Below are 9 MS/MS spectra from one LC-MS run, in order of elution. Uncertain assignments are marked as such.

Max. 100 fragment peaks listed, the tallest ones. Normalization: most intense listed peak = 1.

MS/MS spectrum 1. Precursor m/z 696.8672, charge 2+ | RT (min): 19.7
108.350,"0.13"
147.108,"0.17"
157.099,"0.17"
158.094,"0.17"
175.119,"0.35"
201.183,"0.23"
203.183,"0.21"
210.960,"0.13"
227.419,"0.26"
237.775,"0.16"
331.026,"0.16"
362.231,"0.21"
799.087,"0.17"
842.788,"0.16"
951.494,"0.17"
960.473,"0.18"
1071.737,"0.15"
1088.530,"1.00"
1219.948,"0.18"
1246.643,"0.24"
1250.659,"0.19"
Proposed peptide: not identified

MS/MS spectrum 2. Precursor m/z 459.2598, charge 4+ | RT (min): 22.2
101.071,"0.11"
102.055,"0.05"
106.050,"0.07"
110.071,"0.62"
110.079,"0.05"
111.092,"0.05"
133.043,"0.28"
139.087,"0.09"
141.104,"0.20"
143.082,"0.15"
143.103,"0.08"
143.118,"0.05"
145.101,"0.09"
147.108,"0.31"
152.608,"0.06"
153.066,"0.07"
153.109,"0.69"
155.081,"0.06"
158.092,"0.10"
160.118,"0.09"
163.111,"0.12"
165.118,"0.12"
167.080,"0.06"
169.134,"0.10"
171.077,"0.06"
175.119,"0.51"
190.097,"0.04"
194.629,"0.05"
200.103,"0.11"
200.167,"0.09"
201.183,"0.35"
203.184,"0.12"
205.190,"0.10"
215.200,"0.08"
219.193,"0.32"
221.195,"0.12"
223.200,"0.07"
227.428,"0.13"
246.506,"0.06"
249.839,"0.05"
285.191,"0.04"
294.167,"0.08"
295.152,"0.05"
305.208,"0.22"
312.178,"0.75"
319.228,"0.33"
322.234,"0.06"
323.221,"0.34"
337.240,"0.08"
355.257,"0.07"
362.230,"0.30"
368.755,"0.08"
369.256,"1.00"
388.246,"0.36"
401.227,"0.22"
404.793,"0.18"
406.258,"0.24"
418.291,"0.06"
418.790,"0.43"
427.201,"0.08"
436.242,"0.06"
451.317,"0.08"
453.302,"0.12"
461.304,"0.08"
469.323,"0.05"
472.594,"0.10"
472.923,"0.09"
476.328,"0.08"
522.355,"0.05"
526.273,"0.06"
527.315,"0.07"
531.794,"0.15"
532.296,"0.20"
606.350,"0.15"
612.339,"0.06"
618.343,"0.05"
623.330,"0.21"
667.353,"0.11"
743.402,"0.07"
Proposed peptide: [iTRAQ8plex]-K[iTRAQ8plex]VC[Carbamidomethyl]TNPVDHR
Assignment confidence: 95%
Bonds covered: 7 of 9
Peak identities: H immonium 110.071 | C(cam) immonium 133.043 | y1-NH3 158.092 | y1 175.119 | y2-H2O 294.167 | y2-NH3 295.152 | whole tag 305.208 | y2 312.178 | b1 2+ 369.256 | b2 2+ 418.790 | y3 427.201 | y4 526.273 | b5 2+ 606.350 | y5 623.330

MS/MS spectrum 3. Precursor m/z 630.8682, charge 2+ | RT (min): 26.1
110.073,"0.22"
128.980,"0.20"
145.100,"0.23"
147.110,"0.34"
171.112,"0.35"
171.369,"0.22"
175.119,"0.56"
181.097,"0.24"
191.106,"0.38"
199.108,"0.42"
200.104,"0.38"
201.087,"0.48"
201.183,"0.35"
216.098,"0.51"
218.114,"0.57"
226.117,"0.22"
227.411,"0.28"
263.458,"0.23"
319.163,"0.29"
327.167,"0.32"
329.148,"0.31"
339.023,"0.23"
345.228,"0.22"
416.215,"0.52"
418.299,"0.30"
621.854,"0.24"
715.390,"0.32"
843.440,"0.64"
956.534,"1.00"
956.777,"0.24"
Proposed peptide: not identified

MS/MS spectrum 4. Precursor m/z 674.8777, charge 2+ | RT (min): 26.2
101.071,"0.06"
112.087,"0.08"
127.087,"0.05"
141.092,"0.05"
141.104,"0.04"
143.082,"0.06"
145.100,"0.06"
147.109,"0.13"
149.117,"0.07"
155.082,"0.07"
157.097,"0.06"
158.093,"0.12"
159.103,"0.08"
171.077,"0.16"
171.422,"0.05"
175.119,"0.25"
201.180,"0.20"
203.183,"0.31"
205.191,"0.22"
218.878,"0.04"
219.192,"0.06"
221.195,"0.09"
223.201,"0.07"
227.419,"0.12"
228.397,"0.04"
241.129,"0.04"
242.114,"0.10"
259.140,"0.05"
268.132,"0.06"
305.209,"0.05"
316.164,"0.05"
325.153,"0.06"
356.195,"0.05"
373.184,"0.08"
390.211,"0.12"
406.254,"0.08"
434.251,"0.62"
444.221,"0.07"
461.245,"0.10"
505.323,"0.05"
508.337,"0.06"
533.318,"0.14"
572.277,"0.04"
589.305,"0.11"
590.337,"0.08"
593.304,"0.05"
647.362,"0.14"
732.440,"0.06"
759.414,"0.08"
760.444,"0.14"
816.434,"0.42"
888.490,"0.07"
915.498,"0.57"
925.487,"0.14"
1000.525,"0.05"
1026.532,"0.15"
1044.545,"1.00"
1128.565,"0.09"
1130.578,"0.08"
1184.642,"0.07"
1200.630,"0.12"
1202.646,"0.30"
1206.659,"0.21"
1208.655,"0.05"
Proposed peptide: [iTRAQ8plex]-EVGGLQAGGTR
Assignment confidence: 98%
Bonds covered: 8 of 10
Protein: Tankyrase 1 binding protein 1 (TNKS1BP1, A0A452DYJ9)
Peak identities: Q immonium 101.071 | R-NH3 immonium 112.087 | y1-NH3 158.093 | y1 175.119 | y2-NH3 259.140 | whole tag 305.209 | y3-NH3 316.164 | y4-NH3 373.184 | y4 390.211 | a1 406.254 | b1 434.251 | y5-NH3 444.221 | y5 461.245 | a2 505.323 | b2 533.318 | y6-NH3 572.277 | y6 589.305 | b3 590.337 | b4 647.362 | y8 759.414 | b5 760.444 | y9 816.434 | y10 915.498

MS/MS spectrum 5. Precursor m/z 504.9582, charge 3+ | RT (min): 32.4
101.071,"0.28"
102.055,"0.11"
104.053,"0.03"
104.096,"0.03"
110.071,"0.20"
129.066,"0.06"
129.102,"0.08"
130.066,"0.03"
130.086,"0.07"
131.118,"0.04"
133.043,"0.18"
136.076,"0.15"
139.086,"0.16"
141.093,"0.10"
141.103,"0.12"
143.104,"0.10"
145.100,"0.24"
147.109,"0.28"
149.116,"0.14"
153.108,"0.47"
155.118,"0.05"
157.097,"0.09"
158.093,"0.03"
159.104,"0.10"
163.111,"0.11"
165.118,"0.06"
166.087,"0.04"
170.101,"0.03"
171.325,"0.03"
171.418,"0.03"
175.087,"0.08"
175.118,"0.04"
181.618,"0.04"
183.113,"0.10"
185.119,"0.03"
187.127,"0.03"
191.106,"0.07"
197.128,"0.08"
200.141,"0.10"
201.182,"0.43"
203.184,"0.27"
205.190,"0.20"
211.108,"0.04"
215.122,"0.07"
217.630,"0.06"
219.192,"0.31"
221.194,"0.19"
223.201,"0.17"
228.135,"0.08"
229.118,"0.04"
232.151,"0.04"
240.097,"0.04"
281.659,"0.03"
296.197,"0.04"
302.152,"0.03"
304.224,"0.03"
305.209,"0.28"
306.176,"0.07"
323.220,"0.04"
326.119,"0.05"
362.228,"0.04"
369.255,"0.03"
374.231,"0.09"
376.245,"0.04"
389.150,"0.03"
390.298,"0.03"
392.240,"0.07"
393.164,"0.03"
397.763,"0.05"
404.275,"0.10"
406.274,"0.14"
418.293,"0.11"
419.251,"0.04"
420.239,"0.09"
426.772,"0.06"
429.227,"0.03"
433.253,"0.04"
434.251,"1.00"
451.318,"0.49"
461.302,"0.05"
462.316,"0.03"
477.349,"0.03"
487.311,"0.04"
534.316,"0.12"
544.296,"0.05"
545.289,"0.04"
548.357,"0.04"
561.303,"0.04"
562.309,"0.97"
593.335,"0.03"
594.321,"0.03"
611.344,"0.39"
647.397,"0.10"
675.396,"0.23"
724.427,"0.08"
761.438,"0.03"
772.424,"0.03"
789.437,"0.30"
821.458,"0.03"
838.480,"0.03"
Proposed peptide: [iTRAQ8plex]-EQLNIC[Carbamidomethyl]K[iTRAQ8plex]
Assignment confidence: 90%
Bonds covered: 6 of 6
Protein: Antiviral innate immune response receptor RIG-I (RIGI, A0A8C2R0L0)
Peak identities: Q immonium 101.071 | E immonium 102.055 | C(cam) immonium 133.043 | whole tag 305.209 | y2 2+ 306.176 | b1 434.251 | y1 451.318 | a2 534.316 | b2-H2O 544.296 | b2-NH3 545.289 | b2 562.309 | y2-H2O 593.335 | y2-NH3 594.321 | y2 611.344 | a3 647.397 | b3 675.396 | y3 724.427 | a4 761.438 | b4 789.437 | y4 838.480

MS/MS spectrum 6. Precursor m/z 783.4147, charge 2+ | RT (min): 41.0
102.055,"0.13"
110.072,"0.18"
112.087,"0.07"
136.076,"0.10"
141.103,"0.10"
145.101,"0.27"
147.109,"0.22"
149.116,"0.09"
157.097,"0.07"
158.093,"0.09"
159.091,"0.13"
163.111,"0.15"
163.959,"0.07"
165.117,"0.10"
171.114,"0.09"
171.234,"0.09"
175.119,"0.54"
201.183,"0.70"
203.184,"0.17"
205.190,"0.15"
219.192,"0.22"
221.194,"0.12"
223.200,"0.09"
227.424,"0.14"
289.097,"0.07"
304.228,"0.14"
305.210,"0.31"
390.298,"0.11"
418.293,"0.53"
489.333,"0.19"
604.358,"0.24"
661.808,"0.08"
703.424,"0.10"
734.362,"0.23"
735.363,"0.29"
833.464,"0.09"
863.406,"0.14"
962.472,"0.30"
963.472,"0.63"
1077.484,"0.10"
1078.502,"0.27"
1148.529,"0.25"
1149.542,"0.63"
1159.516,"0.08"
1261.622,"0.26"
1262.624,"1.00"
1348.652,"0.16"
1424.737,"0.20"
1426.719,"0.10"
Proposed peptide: [iTRAQ8plex]-LADVEQC[Carbamidomethyl]TGIR
Assignment confidence: 90%
Bonds covered: 6 of 10
Peak identities: E immonium 102.055 | R-NH3 immonium 112.087 | y1-NH3 158.093 | y1 175.119 | whole tag 305.210 | a1 390.298 | b1 418.293 | b2 489.333 | b3 604.358 | b4 703.424 | y6 734.362 | y7 863.406 | y8 962.472 | y9 1077.484 | y10 1148.529 | b9-NH3 1261.622

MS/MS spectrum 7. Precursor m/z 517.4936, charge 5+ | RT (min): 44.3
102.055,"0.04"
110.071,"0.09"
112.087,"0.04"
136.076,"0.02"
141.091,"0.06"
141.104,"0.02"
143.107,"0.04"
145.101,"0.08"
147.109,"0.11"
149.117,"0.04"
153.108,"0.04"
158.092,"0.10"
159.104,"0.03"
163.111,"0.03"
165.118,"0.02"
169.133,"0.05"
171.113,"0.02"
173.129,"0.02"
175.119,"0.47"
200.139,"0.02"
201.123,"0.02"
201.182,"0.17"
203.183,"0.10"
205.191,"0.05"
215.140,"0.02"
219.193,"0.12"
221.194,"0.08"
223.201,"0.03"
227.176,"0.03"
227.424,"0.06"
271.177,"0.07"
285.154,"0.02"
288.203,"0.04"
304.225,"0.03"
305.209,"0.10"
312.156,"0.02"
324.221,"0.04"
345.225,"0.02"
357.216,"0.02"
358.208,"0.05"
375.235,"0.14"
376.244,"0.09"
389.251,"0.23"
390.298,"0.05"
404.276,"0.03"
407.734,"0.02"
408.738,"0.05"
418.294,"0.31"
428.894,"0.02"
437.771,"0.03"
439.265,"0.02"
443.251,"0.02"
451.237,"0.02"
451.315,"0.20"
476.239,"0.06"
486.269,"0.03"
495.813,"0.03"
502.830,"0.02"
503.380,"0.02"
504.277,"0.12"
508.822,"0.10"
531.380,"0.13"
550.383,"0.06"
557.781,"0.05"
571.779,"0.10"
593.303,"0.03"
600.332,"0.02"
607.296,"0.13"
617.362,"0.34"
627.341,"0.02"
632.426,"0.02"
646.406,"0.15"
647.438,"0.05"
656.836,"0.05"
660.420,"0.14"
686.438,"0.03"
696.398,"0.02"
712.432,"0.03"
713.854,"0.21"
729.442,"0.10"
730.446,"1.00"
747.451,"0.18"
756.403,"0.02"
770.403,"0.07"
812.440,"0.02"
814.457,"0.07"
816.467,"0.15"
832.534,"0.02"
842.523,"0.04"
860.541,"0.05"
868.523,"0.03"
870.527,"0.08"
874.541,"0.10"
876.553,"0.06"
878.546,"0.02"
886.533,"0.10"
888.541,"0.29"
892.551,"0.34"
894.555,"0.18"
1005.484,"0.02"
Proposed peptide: [iTRAQ8plex]-TEEFHGHAVNLLGNLPVK[iTRAQ8plex]
Assignment confidence: 85%
Runners-up: anything else (confidence 15%)
Bonds covered: 9 of 17
Peak identities: E immonium 102.055 | H immonium 110.071 | y3 2+ 324.221 | y1 451.315 | b10 3+ 476.239 | y2 550.383 | b7 2+ 571.779 | b8 2+ 607.296 | y3 647.438 | b9 2+ 656.836 | b10 2+ 713.854 | b11 2+ 770.403 | b6 1005.484

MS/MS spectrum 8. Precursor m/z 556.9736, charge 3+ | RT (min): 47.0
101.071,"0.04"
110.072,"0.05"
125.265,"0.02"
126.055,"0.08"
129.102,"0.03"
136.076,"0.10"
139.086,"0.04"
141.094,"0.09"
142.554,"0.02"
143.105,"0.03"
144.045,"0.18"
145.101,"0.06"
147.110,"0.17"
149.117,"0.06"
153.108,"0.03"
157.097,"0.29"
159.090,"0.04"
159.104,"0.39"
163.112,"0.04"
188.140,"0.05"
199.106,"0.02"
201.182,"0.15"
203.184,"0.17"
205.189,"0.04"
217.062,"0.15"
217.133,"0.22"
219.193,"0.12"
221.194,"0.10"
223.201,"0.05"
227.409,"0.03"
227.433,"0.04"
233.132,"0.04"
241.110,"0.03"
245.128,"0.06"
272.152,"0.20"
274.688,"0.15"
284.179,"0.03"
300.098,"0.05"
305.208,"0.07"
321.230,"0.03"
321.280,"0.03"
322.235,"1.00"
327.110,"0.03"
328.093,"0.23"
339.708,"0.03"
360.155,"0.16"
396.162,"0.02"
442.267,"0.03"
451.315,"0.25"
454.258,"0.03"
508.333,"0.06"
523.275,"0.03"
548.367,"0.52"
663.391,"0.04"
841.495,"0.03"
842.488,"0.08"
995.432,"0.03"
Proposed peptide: unknown

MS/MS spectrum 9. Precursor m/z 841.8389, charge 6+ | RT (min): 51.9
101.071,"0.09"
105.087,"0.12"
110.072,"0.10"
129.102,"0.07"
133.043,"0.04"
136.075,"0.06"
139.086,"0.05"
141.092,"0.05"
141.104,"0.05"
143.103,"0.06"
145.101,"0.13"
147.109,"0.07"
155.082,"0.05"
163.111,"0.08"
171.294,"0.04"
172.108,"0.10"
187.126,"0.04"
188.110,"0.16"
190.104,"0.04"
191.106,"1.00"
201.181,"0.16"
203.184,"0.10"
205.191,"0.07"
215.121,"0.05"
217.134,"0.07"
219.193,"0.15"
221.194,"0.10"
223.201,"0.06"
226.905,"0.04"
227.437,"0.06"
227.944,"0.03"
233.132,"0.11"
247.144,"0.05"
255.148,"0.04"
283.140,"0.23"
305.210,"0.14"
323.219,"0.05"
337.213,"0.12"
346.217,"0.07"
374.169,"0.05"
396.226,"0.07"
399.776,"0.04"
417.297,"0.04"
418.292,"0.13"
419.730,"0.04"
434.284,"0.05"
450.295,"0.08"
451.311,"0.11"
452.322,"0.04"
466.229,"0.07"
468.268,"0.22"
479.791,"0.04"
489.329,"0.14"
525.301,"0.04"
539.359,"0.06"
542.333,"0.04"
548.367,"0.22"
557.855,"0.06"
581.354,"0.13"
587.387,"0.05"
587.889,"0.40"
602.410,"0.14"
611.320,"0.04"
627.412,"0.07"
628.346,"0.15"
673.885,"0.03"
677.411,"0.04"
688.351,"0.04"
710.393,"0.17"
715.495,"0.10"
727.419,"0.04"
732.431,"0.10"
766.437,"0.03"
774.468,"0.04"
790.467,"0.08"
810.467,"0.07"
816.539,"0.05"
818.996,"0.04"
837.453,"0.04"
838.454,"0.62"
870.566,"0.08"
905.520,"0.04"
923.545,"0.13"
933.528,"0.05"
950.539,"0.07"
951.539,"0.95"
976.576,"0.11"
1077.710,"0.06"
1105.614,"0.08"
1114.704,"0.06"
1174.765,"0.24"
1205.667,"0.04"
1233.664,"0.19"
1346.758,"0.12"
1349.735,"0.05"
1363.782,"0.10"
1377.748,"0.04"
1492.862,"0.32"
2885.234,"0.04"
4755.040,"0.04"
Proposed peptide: not identified

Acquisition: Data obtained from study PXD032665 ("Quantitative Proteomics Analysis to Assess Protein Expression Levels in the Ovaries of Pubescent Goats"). The sample was taken from Capra hircus. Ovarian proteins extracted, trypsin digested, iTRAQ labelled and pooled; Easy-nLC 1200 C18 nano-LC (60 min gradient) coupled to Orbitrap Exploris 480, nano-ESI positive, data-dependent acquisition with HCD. Sample conditions: strain: Anhui white goat; material: ovary; itraq mix: prepubertal and pubertal ovaries. Proteins were cut into peptides with trypsin.